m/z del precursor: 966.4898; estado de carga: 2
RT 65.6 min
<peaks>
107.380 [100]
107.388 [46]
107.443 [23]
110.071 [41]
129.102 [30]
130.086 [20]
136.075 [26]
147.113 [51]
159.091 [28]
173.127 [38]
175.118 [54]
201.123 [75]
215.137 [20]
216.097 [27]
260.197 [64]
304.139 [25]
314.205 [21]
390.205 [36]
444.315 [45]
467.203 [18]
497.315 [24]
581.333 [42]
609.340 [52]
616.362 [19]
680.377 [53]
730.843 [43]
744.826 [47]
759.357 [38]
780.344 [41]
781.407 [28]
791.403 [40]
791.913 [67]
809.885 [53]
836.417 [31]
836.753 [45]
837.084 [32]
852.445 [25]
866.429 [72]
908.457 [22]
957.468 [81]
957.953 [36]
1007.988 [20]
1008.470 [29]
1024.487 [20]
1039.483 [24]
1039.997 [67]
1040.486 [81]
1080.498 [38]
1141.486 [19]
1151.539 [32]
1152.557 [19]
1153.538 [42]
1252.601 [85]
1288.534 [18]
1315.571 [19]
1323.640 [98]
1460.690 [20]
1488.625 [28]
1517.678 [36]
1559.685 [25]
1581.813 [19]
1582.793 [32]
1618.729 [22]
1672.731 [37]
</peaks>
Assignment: TVITGHATAGDEYGDALLK
Probability: 0.99
Close rivals: none
Elemental formula: C84H134N22O30 | Calculated mass: 1930.9636 Da | Error: +0.7 ppm | Taxon: Marchantia polymorpha | Measured neutral mass: 1930.965 Da | Order taken from the database: T1-V2, G10-D11, G14-D15
Ion assignments: 110.071 [H immonium]; 129.102 [y1-H2O]; 130.086 [y1-NH3]; 136.075 [Y immonium]; 147.113 [y1]; 173.127 [a2]; 201.123 [b2]; 215.137 [IT internal]; 260.197 [y2]; 314.205 [b3]; 444.315 [y4]; 581.333 [a6]; 609.340 [b6]; 616.362 [y6]; 680.377 [b7]; 730.843 [y14 2+]; 744.826 [b15 2+]; 759.357 [y15 2+]; 780.344 [b16 2+]; 781.407 [b8]; 809.885 [y16 2+]; 852.445 [b9]; 866.429 [y17 2+]; 908.457 [y8]; 957.468 [precursor-H2O 2+]; 957.953 [precursor-NH3 2+]; 1024.487 [b11]; 1080.498 [y10]; 1151.539 [y11]; 1153.538 [b12]; 1252.601 [y12]; 1323.640 [y13]; 1460.690 [y14]; 1488.625 [b15]; 1559.685 [b16]; 1618.729 [y16]

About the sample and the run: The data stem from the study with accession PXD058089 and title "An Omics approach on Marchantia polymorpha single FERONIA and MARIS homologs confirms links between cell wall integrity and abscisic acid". Organism(s): Marchantia polymorpha. Conditions of this sample: run type: fraction series; material: thallus with rhizoids; pooled conditions: Tak-1, Tak-2, Mpfer-1, Mpmri-1; extract: strong cation exchange fractionation; fraction: SCX fraction 7. For digestion, trypsin was used. These are HCD spectra acquired on Q Exactive Plus.